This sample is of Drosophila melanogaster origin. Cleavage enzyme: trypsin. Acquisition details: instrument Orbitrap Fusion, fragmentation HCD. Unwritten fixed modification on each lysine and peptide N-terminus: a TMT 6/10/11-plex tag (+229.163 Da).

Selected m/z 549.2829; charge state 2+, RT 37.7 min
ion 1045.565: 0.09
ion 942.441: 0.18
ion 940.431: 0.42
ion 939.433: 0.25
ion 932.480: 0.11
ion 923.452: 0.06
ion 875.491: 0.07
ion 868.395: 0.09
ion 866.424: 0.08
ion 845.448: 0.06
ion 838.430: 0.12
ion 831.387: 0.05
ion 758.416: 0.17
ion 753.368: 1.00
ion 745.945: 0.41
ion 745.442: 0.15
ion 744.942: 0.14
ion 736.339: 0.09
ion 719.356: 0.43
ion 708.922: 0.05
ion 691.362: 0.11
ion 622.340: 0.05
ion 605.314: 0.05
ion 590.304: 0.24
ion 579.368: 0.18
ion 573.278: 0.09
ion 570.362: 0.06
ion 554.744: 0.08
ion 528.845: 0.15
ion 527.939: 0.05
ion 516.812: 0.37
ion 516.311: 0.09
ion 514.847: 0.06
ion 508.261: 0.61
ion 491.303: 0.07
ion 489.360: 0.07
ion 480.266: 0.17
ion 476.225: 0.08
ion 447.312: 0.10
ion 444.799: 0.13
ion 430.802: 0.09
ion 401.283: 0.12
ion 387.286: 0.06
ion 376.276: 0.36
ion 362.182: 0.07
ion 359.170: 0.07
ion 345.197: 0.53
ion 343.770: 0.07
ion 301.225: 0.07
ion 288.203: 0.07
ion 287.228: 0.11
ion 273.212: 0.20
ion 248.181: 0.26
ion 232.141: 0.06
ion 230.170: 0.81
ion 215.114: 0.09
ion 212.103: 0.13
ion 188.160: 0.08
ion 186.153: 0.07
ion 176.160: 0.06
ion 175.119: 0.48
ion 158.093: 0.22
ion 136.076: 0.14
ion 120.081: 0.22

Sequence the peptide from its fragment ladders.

Since the precursor at m/z 549.2829 has charge 2+, its neutral mass is 1096.551 Da.

Beginning at water plus a proton (19.018), read the y ions from the C-terminus:
y1 175.119: +156.101 = R
y2 232.141: +57.022 = G
y? 590.304: +358.163 = an unread stretch
y? 753.368: +163.064 = Y
MH+ minus the last y ion: 344.19 = D with the terminal +229.16

Starting from a proton (1.007), the b series reads from the N-terminus:
b1 345.197: +344.190 = D with the terminal +229.16
b2 508.261: +163.064 = Y
b3 605.314: +97.053 = P
b4 719.356: +114.042 = N
b5 866.424: +147.068 = F
b6 923.452: +57.028 = G
MH+ - H2O - last b ion: 156.10 = R

The peptide DYPNFGR is the match, with a theoretical mass of 1096.550 Da.

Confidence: high
Annotation: {"imm F": 120.081, "imm Y": 136.076, "y1-NH3": 158.093, "y1": 175.119, "PN internal": 212.103, "y2-NH3": 215.114, "intact tag": 230.170, "y2": 232.141, "b1": 345.197, "PNF internal": 359.170, "y3-NH3": 362.182, "y4-NH3": 476.225, "a2": 480.266, "b2": 508.261, "y5-NH3": 573.278, "y5": 590.304, "b3": 605.314, "a4": 691.362, "b4": 719.356, "y6-NH3": 736.339, "y6": 753.368, "a5": 838.430, "b5": 866.424, "b6": 923.452}